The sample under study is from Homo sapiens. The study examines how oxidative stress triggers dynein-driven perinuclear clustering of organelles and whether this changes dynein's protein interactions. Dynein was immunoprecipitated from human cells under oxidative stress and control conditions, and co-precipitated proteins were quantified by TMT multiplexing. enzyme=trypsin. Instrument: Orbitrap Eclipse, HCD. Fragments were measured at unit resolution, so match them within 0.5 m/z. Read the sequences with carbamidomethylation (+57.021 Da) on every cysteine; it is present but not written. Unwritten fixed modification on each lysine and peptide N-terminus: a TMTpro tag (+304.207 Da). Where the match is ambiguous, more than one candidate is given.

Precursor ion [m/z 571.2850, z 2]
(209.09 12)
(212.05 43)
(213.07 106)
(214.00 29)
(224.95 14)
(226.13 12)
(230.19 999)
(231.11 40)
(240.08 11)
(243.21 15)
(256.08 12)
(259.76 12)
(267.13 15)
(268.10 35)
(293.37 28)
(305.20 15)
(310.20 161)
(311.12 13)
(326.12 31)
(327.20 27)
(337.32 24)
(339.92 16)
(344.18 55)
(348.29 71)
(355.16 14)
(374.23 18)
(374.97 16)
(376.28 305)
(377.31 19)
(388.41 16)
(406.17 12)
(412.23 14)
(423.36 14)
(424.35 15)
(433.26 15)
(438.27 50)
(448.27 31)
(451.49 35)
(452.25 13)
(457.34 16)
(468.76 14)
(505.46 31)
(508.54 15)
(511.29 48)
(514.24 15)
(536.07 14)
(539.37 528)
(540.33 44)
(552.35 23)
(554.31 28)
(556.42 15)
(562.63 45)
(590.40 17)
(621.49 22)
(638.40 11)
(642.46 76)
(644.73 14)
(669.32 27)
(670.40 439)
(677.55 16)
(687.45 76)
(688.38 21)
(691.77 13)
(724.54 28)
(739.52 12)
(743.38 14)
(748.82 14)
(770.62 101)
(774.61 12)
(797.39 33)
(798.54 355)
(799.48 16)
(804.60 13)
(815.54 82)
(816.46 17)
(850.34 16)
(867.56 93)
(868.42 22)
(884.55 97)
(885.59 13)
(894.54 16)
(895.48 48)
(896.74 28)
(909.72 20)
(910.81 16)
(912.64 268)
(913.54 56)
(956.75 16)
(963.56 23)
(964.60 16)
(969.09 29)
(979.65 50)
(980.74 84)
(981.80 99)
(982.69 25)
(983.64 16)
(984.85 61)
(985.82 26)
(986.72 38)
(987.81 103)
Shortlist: {"AYMQNPN": "probable, 90%"}
Mods: only the fixed ones | Elemental formula: C43[13C]7H77N11[15N]2O15S | Calculated mass: 1140.5558 Da | Backbone bonds with an ion: 5 of 6 | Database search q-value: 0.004 | Source protein: Dynamin-like GTPase OPA1, mitochondrial (OPA1, O60313) | Protein's organism: Homo sapiens | Order not shown by the fragments: P6-N7
Peak identities: 213.07 y2-NH3 | 230.19 y2 | 326.12 y3-H2O | 344.18 y3 | 348.29 a1 | 376.28 b1 | 377.31 b1 13C | 511.29 a2 | 539.37 b2 | 540.33 b2 13C | 642.46 a3 | 670.40 b3 | 798.54 b4 | 799.48 b4 13C | 884.55 a5 | 895.48 b5-NH3 | 912.64 b5 | 913.54 b5 13C